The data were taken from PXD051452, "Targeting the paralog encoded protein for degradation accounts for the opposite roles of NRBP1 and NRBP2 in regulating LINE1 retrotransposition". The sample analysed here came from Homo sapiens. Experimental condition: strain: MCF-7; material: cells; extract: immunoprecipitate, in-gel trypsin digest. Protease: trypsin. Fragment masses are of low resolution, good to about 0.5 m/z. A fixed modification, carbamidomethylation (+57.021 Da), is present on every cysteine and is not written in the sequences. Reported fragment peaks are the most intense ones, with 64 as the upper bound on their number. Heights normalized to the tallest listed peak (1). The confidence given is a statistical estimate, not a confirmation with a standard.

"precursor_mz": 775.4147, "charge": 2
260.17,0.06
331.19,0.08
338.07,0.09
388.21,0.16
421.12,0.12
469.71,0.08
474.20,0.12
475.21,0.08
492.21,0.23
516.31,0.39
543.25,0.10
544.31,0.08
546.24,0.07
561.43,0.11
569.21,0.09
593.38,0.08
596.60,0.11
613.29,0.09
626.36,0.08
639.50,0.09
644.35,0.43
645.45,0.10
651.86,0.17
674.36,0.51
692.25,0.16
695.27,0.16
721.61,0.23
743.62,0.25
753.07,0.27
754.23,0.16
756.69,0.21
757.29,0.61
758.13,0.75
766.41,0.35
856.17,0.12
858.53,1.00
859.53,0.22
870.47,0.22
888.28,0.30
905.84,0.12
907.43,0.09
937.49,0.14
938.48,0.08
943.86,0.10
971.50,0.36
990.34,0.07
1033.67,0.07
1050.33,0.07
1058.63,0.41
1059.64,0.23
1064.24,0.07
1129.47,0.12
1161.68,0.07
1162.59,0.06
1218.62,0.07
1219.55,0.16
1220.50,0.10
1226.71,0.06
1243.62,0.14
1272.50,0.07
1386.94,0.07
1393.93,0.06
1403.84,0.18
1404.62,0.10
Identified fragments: 260.17 y(2), 388.21 y(3), 421.12 b(3), 474.20 b(4)-H2O, 492.21 b(4), 516.31 y(4), 626.36 y(5)-H2O, 644.35 y(5), 645.45 y(5) M+1, 674.36 b(6)-H2O, 692.25 b(6), 757.29 y(6), 766.41 precursor-H2O 2+, 858.53 y(7), 859.53 y(7) M+1, 971.50 y(8), 1058.63 y(9), 1059.64 y(9) M+1, 1162.59 b(10), 1226.71 y(11)-NH3, 1243.62 y(11), 1272.50 b(11)-H2O, 1403.84 b(12)
Match: (ac)-TYNASITLQQQLK
Reliability: possible
Measured neutral mass: 1548.815 Da